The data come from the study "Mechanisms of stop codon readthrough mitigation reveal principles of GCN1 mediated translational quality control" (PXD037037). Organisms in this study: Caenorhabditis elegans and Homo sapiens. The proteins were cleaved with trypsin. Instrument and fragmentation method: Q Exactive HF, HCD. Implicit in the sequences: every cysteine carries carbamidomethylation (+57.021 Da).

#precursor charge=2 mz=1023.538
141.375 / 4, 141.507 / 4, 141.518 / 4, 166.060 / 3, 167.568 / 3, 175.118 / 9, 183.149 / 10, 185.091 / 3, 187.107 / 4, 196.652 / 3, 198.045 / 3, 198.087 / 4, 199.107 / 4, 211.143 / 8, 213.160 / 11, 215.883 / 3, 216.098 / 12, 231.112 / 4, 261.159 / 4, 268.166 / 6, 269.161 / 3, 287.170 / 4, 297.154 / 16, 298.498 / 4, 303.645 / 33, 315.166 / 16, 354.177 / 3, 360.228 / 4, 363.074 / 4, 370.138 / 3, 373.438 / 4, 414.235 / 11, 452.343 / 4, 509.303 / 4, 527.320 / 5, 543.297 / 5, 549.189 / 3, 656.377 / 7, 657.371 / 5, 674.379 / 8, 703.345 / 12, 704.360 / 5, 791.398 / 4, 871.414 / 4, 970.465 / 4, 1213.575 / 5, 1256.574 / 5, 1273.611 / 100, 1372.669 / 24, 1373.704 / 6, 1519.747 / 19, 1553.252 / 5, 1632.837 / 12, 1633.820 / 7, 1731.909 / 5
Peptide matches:
- NTVVLFVPQQEAW[+31.9898]VVER (0.85)
- other (0.15)
Mods: dioxidation on W13; Monoisotopic mass: 2045.0582 Da; Share of listed intensity explained: 65%; Backbone bonds with an ion: 8 of 16; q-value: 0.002; Source protein: Stomatin-like protein 2, mitochondrial (STOML2, Q9UJZ1); Protein positions: 35-51; Taxon: Homo sapiens; Neutral mass: 2045.061 Da
Ions assigned: y1 175.118, b2-H2O 198.087, internal VL 213.160, b2 216.098, internal LF 261.159, a3 287.170, b3-H2O 297.154, b3 315.166, internal PQQ 354.177, internal VLF 360.228, b4 414.235, b5-H2O 509.303, b5 527.320, b6-H2O 656.377, b6-NH3 657.371, b6 674.379, y5-NH3 703.345, y6 791.398, y10-NH3 1256.574, y10 1273.611, y11 1372.669, y12 1519.747, y13 1632.837, y14 1731.909